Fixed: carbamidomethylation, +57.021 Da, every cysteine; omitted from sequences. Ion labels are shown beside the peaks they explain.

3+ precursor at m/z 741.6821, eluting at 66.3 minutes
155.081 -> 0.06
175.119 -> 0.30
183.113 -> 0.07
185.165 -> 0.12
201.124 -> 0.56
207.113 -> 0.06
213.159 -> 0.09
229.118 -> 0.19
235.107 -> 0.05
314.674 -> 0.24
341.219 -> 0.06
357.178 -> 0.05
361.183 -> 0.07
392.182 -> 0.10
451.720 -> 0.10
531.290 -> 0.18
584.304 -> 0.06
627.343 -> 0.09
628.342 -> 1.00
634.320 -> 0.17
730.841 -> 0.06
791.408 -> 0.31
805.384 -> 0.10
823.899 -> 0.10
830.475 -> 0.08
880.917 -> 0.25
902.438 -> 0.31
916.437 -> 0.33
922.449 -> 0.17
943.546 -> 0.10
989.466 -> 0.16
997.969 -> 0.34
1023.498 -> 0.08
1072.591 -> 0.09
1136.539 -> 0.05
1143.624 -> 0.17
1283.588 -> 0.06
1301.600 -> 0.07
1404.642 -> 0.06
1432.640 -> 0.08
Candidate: none found
Precursor neutral mass: 2222.024 Da

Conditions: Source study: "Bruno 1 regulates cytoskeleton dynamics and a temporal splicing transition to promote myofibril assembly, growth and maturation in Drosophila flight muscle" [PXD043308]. The material is from Drosophila melanogaster. Sample conditions: material: flight muscle. Proteins were cut into peptides with trypsin. Data were collected with HCD fragmentation on Q Exactive HF.